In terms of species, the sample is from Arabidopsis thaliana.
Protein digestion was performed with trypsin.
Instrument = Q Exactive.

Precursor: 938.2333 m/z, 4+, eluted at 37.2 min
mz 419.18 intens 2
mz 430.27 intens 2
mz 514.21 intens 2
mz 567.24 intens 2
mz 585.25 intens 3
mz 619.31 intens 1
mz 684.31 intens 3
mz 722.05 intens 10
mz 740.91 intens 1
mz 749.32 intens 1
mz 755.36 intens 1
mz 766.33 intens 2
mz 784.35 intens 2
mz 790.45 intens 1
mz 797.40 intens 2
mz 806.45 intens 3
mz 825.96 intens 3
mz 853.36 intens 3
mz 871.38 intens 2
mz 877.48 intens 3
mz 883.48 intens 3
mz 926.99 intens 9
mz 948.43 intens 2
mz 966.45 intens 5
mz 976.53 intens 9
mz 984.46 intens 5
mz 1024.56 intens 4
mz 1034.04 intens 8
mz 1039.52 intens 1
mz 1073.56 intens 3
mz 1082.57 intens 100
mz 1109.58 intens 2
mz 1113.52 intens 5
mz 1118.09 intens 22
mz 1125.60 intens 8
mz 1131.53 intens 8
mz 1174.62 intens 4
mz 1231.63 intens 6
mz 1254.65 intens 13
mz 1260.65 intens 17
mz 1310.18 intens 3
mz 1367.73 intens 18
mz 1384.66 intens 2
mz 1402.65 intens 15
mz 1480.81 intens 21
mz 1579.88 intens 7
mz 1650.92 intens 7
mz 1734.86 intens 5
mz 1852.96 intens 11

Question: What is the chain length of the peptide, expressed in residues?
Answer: A total of 36 residues.

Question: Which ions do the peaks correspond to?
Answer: y_4 at 430.27 | PDVSD internal at 514.21 | PDVSDA internal at 585.25 | y_11-NH3++ at 619.31 | y_20+++ at 722.05 | y_13++ at 740.91 | b_8-H2O at 766.33 | b_8 at 784.35 | y_14++ at 790.45 | y_7 at 806.45 | y_15++ at 825.96 | b_9-H2O at 853.36 | b_9 at 871.38 | y_8 at 877.48 | y_16++ at 883.48 | y_17++ at 926.99 | b_10-H2O at 966.45 | y_18++ at 976.53 | b_10 at 984.46 | y_9 at 1024.56 | y_19++ at 1034.04 | y_20-H2O++ at 1073.56 | y_20++ at 1082.57 | y_21-NH3++ at 1109.58 | b_11-H2O at 1113.52 | y_21++ at 1118.09 | y_10 at 1125.60 | b_11 at 1131.53 | y_22++ at 1174.62 | y_11 at 1254.65 | y_24++ at 1260.65 | y_25++ at 1310.18 | y_12 at 1367.73 | b_14 at 1402.65 | y_13 at 1480.81 | y_14 at 1579.88 | y_15 at 1650.92 | y_17 at 1852.96

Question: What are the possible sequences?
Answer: ASENGPDLSIFVGDLAPDVSDAVLLETFAGRYPSVK
Est. probability: 99%

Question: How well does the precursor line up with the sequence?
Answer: The m/z should be 938.2282 in theory, so the error is +5.5 ppm.